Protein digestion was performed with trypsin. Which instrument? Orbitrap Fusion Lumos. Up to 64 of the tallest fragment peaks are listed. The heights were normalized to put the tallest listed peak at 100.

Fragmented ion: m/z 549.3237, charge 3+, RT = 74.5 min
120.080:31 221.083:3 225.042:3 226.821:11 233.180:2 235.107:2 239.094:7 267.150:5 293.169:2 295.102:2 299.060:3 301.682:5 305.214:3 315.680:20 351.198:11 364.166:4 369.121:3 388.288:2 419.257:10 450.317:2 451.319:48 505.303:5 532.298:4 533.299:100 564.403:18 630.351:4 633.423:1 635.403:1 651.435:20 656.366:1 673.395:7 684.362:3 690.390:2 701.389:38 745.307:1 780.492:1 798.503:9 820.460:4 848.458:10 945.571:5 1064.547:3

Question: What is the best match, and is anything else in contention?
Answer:
  [TMTpro]-NNPAFFSIK[TMTpro], 0.99

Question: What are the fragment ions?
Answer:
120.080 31 imm. F
221.083 3 ?
225.042 3 ?
226.821 11 ?
233.180 2 ?
235.107 2 internal FS
239.094 7 ?
267.150 5 ?
293.169 2 ?
295.102 2 ?
299.060 3 ?
301.682 5 ?
305.214 3 cleaved tag
315.680 20 ?
351.198 11 ?
364.166 4 ?
369.121 3 ?
388.288 2 ?
419.257 10 b1
450.317 2 ?
451.319 48 y1
505.303 5 a2
532.298 4 ?
533.299 100 b2
564.403 18 y2
630.351 4 b3
633.423 1 y3-H2O
635.403 1 ?
651.435 20 y3
656.366 1 ?
673.395 7 a4
684.362 3 b4-NH3
690.390 2 ?
701.389 38 b4
745.307 1 ?
780.492 1 y4-H2O
798.503 9 y4
820.460 4 a5
848.458 10 b5
945.571 5 y5
1064.547 3 b7-H2O

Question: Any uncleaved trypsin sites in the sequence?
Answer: No site was missed.

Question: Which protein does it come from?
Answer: Uncharacterized protein (Bd3772, Q6MGZ3), residues 113 to 121.

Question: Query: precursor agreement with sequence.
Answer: Since the calculated m/z is 549.3234, the error works out to +0.5 ppm.

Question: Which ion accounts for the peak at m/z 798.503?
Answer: Assignment for m/z 798.503: y4, i.e. the last 4 residues (FSIK), charge 1+.